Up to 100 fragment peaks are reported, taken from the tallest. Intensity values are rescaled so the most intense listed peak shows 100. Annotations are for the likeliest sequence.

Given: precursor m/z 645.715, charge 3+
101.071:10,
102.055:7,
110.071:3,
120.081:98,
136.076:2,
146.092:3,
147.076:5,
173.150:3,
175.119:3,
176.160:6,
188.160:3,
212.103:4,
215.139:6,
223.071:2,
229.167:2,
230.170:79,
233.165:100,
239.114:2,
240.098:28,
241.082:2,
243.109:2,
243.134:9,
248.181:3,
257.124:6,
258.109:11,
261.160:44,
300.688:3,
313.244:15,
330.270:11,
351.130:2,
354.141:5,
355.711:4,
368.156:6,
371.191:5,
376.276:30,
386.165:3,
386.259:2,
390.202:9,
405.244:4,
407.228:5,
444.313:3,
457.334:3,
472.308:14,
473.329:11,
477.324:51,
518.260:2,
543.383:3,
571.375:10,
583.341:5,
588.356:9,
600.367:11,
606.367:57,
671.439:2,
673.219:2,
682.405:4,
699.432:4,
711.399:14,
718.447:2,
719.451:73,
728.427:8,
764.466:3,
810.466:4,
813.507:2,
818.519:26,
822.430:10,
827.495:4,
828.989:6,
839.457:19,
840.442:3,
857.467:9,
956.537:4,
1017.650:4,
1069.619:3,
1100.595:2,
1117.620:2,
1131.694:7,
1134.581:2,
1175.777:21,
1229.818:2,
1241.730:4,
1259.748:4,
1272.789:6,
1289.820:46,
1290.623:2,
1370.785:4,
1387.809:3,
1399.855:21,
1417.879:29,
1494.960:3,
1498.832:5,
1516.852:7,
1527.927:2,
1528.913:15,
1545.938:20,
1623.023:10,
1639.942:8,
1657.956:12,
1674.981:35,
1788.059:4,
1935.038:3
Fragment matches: {"y1": 376.276, "y2": 477.324, "y3": 606.367, "y4": 719.451, "y5": 818.519, "y6": 1175.777, "y7": 1289.820, "y8": 1417.879, "y9": 1545.938, "y10": 1674.981, "y11": 1788.059, "b2": 261.160, "b3": 390.202, "b4": 518.260, "b7": 1117.620, "y3-H2O": 588.356, "y7-NH3": 1272.789, "y9-H2O": 1527.927, "y9-NH3": 1528.913, "y9-H2O 2+": 764.466, "y10-NH3": 1657.956, "y10-H2O 2+": 828.989, "b7-NH3": 1100.595, "a2": 233.165, "internal LE-CO": 215.139, "internal EQ-H2O": 240.098, "internal QN": 243.109, "internal LE": 243.134, "internal QQ": 257.124, "internal EQ": 258.109, "internal EQQ-H2O": 368.156, "internal LEQ": 371.191, "internal EQQ": 386.165, "internal NK(+229.16)-CO": 444.313, "internal K(+229.16)V": 457.334, "internal NK(+229.16)": 472.308, "internal NK(+229.16)V": 571.375, "internal QNK(+229.16)": 600.367, "internal QNK(+229.16)V": 699.432, "internal QQNK(+229.16)": 728.427, "immonium Q": 101.071, "immonium E": 102.055, "immonium F": 120.081, "tag ion": 230.170}
What it could be:
* FLEQQNK(+229.16)VLETK(+229.16) - very strong, 99%
Molecular formula: C82[13C]8H149N19[15N]2O25; Bonds covered: 11 of 11; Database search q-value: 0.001; Observed mass: 1934.123 Da

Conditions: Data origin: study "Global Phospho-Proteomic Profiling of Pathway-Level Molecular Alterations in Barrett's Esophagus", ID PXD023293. This sample is of Homo sapiens origin. Sample details: material: esophageal biopsy; multiplexed: Barrett's esophagus, paired adjacent normal and non-Barrett's control biopsies. Cleavage enzyme: trypsin. The mass spectrometer was Q Exactive HF-X. Fragment peaks have been charge-reduced to 1+ wherever their charge could be determined.